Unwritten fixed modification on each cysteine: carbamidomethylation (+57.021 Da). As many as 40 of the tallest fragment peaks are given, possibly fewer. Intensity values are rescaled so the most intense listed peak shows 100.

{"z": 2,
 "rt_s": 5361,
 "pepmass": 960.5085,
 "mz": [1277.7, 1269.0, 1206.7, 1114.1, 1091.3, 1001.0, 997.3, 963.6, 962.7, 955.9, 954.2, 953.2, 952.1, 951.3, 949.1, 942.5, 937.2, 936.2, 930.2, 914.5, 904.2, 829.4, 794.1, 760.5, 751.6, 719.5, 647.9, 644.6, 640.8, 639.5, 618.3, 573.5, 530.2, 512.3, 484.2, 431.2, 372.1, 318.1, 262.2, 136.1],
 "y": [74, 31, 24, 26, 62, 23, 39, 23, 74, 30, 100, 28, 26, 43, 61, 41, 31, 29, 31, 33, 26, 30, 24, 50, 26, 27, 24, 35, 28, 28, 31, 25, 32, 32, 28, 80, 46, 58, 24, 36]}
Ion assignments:
372.1	y3 +KPK
962.7	y9
1277.7	y11 +WE
639.5	y11²⁺
318.1	b3 +MAD
431.2	b4 +L
530.2	b5 +V
829.4	b7 +LW
512.3	b5-H2O
951.3	parent-H2O²⁺
963.6	y9 isotope
Best hit: MADLVLWEPAFFGAKPK
Probability correct: 0.99
Formula: C93H138N20O22S | Precursor mass error: +0.5 ppm | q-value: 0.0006 | Source protein: Urease subunit alpha (ureC, A0A1S1P8W5) | Protein's organism: Methylorubrum extorquens | Neutral mass: 1919.002 Da | Stretches of unproven order: M1-D3, P9-A14, K15-K17

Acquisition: The sample comes from Methylorubrum extorquens PA1. Sample conditions: strain: PA1; material: bacterial cells; setting: in planta (Arabidopsis thaliana phyllosphere). Protease used: trypsin. Spectra were recorded on Orbitrap Fusion using HCD fragmentation. Fragment m/z values are accurate only to about 0.5.